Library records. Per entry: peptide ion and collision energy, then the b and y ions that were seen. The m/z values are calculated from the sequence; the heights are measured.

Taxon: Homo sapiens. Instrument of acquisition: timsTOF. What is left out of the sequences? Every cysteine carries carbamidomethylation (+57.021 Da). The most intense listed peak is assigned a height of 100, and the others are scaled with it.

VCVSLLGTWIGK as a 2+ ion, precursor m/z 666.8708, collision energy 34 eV
(260.106, 63.5) [b2]
(359.175, 55.1) [b3]
(446.207, 77.5) [b4]
(503.298, 28.7) [y4]
(559.291, 44.9) [b5]
(604.345, 47.2) [y5]
(661.367, 52.2) [y6]
(672.375, 30.9) [b6]
(729.396, 18.5) [b7]
(774.451, 48.9) [y7]
(887.535, 16.3) [y8]
(974.567, 100.0) [y9]
(1073.635, 29.8) [y10]

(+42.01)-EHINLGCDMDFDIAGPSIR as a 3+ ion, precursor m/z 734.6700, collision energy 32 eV
(357.219, 75.7) [y7++]
(422.203, 55.6) [b3]
(433.695, 63.3) [b7++]
(472.288, 40.2) [y4]
(488.267, 75.7) [y9++]
(491.208, 65.1) [b8++]
(529.309, 100.0) [y5]
(536.246, 66.3) [b4]
(600.346, 89.9) [y6]
(614.242, 91.7) [b10++]
(649.330, 56.8) [b5]
(687.776, 49.7) [b11++]
(706.352, 39.1) [b6]
(713.430, 69.8) [y7]
(745.290, 65.7) [b12++]
(801.832, 38.5) [b13++]
(828.457, 21.9) [y8]
(837.350, 27.2) [b14++]
(866.383, 30.8) [b7]
(975.526, 44.4) [y9]
(981.409, 34.3) [b8]
(1090.553, 49.7) [y10]
(1112.450, 36.1) [b9]
(1227.477, 40.8) [b10]
(1374.545, 18.3) [b11]
(1489.572, 30.8) [b12]

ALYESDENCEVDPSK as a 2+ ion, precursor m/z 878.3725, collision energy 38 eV
(331.198, 100.0) [y3]
(348.192, 50.5) [b3]
(446.225, 34.5) [y4]
(477.234, 41.7) [b4]
(545.293, 36.1) [y5]
(564.266, 47.4) [b5]
(674.336, 87.6) [y6]
(679.293, 36.6) [b6]
(808.336, 18.0) [b7]
(834.366, 61.9) [y7]
(922.379, 55.2) [b8]
(948.409, 53.1) [y8]
(1077.452, 47.4) [y9]
(1082.410, 16.5) [b9]
(1192.479, 26.8) [y10]
(1211.452, 24.7) [b10]
(1279.511, 53.1) [y11]
(1310.521, 25.8) [b11]
(1408.553, 20.1) [y12]
(1425.547, 21.7) [b12]
(1571.617, 39.7) [y13]

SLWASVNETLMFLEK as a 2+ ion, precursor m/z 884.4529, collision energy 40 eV
(276.155, 100.0) [y2]
(387.203, 50.3) [b3]
(458.240, 46.0) [b4]
(536.308, 36.8) [y4]
(644.340, 27.6) [b6]
(667.348, 50.3) [y5]
(780.432, 23.9) [y6]
(881.480, 23.9) [y7]
(887.426, 74.2) [b8]
(1010.523, 30.1) [y8]
(1101.557, 74.2) [b10]
(1124.566, 39.9) [y9]
(1223.634, 27.0) [y10]
(1310.666, 17.8) [y11]
(1381.703, 24.5) [y12]

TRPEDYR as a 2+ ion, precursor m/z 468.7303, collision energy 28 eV
(258.156, 19.9) [b2]
(338.182, 100.0) [y2]
(453.209, 21.0) [y3]
(484.251, 16.6) [b4]
(582.252, 33.8) [y4]
(599.278, 84.7) [b5]
(679.305, 93.0) [y5]
(762.342, 7.9) [b6]

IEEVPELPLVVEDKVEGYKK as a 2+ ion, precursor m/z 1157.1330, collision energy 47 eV
(471.245, 31.6) [b4]
(495.293, 100.0) [y4]
(723.404, 26.6) [y6]
(1095.568, 74.7) [y9]
(1347.741, 55.7) [b12]

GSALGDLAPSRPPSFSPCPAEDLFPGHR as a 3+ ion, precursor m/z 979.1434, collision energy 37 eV
(329.182, 21.7) [b4]
(466.252, 19.9) [y4]
(521.259, 100.0) [y9++]
(569.786, 69.9) [y10++]
(614.314, 43.4) [b7]
(685.352, 53.6) [b8]
(698.327, 70.5) [y12++]
(726.405, 48.2) [y6]
(841.432, 18.7) [y7]
(869.436, 50.6) [b10]
(955.946, 45.8) [y17++]
(1025.537, 27.7) [b11]
(1126.039, 51.8) [y20++]
(1138.564, 32.5) [y10]
(1161.558, 50.0) [y21++]
(1162.055, 32.5) [b23++]
(1235.589, 67.5) [b24++]
(1275.613, 44.6) [y23++]
(1304.124, 44.6) [y24++]
(1306.675, 19.9) [b14]

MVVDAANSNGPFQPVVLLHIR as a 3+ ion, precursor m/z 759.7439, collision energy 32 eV
(231.116, 34.5) [b2]
(330.185, 100.0) [b3]
(375.753, 41.5) [y6++]
(425.262, 87.0) [y3]
(445.212, 36.0) [b4]
(473.813, 48.5) [y8++]
(516.249, 31.0) [b5]
(538.346, 75.0) [y4]
(587.286, 47.0) [b6]
(611.377, 49.5) [y10++]
(651.430, 70.0) [y5]
(659.903, 66.0) [y11++]
(688.414, 48.0) [y12++]
(701.329, 39.5) [b7]
(745.436, 52.5) [y13++]
(750.498, 22.0) [y6]
(788.361, 28.0) [b8]
(788.952, 49.5) [y14++]
(845.973, 54.0) [y15++]
(881.492, 28.0) [y16++]
(902.404, 15.5) [b9]
(917.010, 31.0) [y17++]
(946.620, 30.0) [y8]
(959.425, 19.0) [b10]
(974.524, 43.5) [y18++]
(1024.058, 46.0) [y19++]
(1073.592, 96.5) [y20++]
(1203.546, 24.0) [b12]

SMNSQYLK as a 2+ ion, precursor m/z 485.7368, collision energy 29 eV
(260.197, 23.2) [y2]
(333.123, 22.3) [b3]
(420.155, 30.5) [b4]
(423.260, 19.2) [y3]
(551.319, 10.5) [y4]
(638.351, 64.8) [y5]
(711.277, 17.6) [b6]
(752.394, 100.0) [y6]
(883.434, 14.7) [y7]

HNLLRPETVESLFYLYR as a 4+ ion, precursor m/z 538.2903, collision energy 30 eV
(252.109, 39.7) [b2]
(451.266, 53.3) [y3]
(481.261, 85.9) [y7++]
(481.264, 48.2) [b8++]
(530.799, 59.8) [b9++]
(595.316, 58.8) [y9++]
(595.320, 39.7) [b10++]
(614.330, 100.0) [y4]
(634.378, 41.7) [b5]
(638.836, 63.3) [b11++]
(695.378, 41.7) [b12++]
(761.398, 35.2) [y5]
(860.474, 24.1) [b7]
(961.514, 77.4) [y7]
(1276.664, 28.6) [b11]